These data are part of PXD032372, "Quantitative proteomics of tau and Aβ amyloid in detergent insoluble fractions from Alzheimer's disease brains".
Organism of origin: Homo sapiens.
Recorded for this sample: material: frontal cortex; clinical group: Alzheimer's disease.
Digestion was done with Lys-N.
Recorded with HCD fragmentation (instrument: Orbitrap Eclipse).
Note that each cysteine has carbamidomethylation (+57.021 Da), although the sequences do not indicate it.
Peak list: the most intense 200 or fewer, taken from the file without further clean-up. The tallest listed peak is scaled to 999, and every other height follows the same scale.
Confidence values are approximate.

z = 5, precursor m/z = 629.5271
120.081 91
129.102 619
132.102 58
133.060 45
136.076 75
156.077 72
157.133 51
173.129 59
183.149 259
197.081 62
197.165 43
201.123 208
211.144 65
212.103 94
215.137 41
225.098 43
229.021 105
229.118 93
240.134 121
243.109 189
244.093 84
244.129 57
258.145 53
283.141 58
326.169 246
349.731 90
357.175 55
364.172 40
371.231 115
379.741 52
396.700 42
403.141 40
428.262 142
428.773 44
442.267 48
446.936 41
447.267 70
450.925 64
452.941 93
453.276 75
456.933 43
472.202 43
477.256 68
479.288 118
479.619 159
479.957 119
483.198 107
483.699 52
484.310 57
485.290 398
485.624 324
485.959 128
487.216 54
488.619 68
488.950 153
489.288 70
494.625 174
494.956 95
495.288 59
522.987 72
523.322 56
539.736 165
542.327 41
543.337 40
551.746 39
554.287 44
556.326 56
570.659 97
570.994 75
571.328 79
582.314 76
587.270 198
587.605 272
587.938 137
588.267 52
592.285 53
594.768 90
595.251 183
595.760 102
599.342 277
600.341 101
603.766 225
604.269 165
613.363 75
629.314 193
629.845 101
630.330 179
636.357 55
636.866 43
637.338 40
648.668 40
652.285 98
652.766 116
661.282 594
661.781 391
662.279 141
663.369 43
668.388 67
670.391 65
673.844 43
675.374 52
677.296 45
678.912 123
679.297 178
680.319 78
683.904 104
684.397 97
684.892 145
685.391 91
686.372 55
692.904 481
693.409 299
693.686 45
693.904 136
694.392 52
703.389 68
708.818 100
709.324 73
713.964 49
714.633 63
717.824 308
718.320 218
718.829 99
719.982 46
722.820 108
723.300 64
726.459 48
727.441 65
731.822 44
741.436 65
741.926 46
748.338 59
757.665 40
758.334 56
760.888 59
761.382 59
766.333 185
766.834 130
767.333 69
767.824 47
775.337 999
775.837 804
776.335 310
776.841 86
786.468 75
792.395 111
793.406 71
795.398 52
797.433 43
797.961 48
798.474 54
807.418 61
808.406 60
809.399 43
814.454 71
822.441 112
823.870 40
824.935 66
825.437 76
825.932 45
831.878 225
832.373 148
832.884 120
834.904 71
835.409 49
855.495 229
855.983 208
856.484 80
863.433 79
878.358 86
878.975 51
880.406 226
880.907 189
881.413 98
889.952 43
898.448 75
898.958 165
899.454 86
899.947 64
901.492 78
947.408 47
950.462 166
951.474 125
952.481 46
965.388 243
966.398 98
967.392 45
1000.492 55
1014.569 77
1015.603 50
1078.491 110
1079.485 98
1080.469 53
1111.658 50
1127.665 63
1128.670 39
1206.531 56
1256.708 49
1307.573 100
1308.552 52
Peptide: KEILDSKIKESLPIDIDQLSGRDFCHS [0.99]
PTMs: only the fixed ones
Elemental formula: C136H223N37O46S
Calculated mass: 3142.5969 Da
Matched intensity: 53%
Bond coverage: 17 of 26
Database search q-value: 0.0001
From protein: Oxidation resistance protein 1 (OXR1, Q8N573)
Species: Homo sapiens
Residues the ladder does not order: K1-E2, K7-S11, G21-F24, H26-S27
Fragment assignments:
F immonium	120.081
int. SL-CO	173.129
int. LP-CO	183.149
int. SL	201.123
int. LP	211.144
y2-H2O	225.098
int. LD	229.118
b2-H2O	240.134
y2	243.109
int. DQ	244.093
b2	258.145
int. PID	326.169
int. IDQ	357.175
b3	371.231
y3	403.141
int. DIDQ	472.202
y8^2	483.198
y8^2 M+1	483.699
b4	484.310
b13^3	494.625
b13^3 M+1	494.956
b13^3 M+2	495.288
y9^2	539.736
b15^3	570.659
b15^3 M+1	570.994
b15^3 M+2	571.328
b5-NH3	582.314
y15^3	587.270
y15^3 M+1	587.605
y15^3 M+2	587.938
y15^3 M+3	588.267
y10-H2O^2	594.768
y10-NH3^2	595.251
b5	599.342
b5 M+1	600.341
y10^2	603.766
y10^2 M+1	604.269
b11^2	636.357
y11-H2O^2	652.285
y11-NH3^2	652.766
y11^2	661.282
y11^2 M+1	661.781
y11^2 M+2	662.279
b12-H2O^2	683.904
b12-NH3^2	684.397
b6	686.372
b12^2	692.904
b12^2 M+1	693.409
y12-H2O^2	708.818
y12-H2O^2 M+1	709.324
y12^2	717.824
y12^2 M+1	718.320
b13^2	741.436
y13-H2O^2	766.333
y13-H2O^2 M+1	766.834
y13-H2O^2 M+2	767.333
y13^2	775.337
y13^2 M+1	775.837
y13^2 M+2	776.335
y13^2 M+3	776.841
b7-NH3	797.433
y14^2	831.878
y14^2 M+1	832.373
b15^2	855.495
y7	878.358
y15^2	880.406
y15^2 M+1	880.907
y15^2 M+2	881.413
y8	965.388
y8 M+1	966.398
y10	1206.531
Probable co-eluting peptide: KKVADALTNAVAHVDDM(+15.99)PNALSALSDLHAH, charge 5, m/z 628.92; its peaks: y1 156.077, y3 364.172, y4 477.256, b5 542.327, y5 592.285, b6 613.363, y7 792.395, y8 863.433, y9 950.462